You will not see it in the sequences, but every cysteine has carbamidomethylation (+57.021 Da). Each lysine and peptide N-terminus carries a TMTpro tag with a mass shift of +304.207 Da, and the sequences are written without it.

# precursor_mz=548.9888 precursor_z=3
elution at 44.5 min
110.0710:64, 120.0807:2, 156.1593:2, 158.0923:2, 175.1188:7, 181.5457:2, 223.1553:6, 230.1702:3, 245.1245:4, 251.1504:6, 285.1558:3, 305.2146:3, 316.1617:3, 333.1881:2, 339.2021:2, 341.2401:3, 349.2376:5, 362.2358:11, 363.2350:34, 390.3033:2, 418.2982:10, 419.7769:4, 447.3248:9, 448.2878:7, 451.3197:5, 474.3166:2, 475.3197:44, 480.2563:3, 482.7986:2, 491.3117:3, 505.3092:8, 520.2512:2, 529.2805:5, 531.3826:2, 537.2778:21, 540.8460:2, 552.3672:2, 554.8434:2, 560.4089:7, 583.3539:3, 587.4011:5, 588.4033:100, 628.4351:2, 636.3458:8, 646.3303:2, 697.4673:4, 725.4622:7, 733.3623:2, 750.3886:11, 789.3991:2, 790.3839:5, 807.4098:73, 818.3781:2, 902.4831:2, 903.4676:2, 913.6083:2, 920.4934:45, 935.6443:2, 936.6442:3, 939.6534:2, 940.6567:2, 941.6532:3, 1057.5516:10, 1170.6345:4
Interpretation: GILHLGNVGFASR (high)
Molecular formula: C68[13C]7H122N20[15N]2O19; Monoisotopic mass: 1643.9432 Da; Precursor error: +0.8 ppm; Explained intensity: 88%; Protein match: Unconventional myosin-Va (Myo5a, Q99104); Species: Mus musculus; Cleavage: one end was not made by the enzyme
Peak labels:
175.1188 → y1
333.1881 → y3
480.2563 → y4
537.2778 → y5
636.3458 → y6
750.3886 → y7
807.4098 → y8
920.4934 → y9
1057.5516 → y10
529.2805 → y10^2+
1170.6345 → y11
362.2358 → b1
475.3197 → b2
588.4033 → b3
725.4622 → b4
363.2350 → b4^2+
419.7769 → b5^2+
448.2878 → b6^2+
505.3092 → b7^2+
554.8434 → b8^2+
583.3539 → b9^2+
158.0923 → y1-NH3
245.1245 → y2-NH3
316.1617 → y3-NH3
520.2512 → y5-NH3
733.3623 → y7-NH3
789.3991 → y8-H2O
790.3839 → y8-NH3
902.4831 → y9-H2O
903.4676 → y9-NH3
447.3248 → a2
560.4089 → a3
697.4673 → a4
223.1553 → int LH-CO
251.1504 → int LH
285.1558 → int LGN
110.0710 → immonium H
120.0807 → immonium F
305.2146 → intact tag

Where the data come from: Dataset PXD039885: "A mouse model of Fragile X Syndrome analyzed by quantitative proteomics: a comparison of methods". The sample material stems from Mus musculus. Recorded for this sample: material: cerebellum; tmt mix: wild type and Fmr1 knockout. Protein cleavage by trypsin. The spectra come from Orbitrap Eclipse, and fragmentation was by HCD.